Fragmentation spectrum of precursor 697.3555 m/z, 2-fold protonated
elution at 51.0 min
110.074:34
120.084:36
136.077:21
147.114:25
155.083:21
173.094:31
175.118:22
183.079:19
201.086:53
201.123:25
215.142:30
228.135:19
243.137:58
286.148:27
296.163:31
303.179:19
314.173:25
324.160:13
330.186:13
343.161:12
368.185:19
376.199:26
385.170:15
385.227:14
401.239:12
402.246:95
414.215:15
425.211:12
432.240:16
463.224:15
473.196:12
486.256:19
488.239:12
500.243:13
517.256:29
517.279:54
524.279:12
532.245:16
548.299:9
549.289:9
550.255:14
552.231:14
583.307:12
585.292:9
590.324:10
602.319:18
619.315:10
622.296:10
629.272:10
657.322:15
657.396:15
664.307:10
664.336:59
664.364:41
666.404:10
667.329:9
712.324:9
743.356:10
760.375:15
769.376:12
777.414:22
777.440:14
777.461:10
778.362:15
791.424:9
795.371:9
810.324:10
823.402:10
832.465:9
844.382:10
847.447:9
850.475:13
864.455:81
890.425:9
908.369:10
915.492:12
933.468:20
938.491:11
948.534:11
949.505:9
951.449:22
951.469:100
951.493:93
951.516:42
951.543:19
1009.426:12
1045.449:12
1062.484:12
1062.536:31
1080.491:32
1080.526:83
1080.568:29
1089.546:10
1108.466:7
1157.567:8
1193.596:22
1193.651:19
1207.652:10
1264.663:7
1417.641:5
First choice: EALESSLFDVQR (near certain)
Modifications: none
Error: +5.7 ppm
Intensity explained: 43%
Bonds covered: 11 of 11
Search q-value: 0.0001
Protein: Rootletin (Crocc, Q8CJ40)
Protein positions: 908-919
Order not fixed by the main ion series: none
Ion assignments:
120.08: F immonium
173.09: a2
175.12: y1
183.08: b2-H2O
201.09: b2
201.12: int SL
228.14: int VQ
286.15: y2-NH3
296.16: b3-H2O
303.18: y2
314.17: b3
343.16: int DVQ
402.25: y3
425.21: b4-H2O
500.24: y4-NH3
517.28: y4
664.34: y5
777.41: y6
847.45: y7-NH3
864.46: y7
933.47: y8-H2O
951.49: y8
1062.54: y9-H2O
1080.53: y9
1193.60: y10
1264.66: y11

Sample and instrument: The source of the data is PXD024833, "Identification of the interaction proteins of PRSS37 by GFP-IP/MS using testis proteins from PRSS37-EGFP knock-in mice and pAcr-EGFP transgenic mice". Taxonomy: Mus musculus. Experimental condition: material: testis; genotype: PRSS37-EGFP knock-in heterozygous; extract: anti-GFP immunoprecipitation. For digestion, trypsin was used. These spectra were measured on TripleTOF 5600.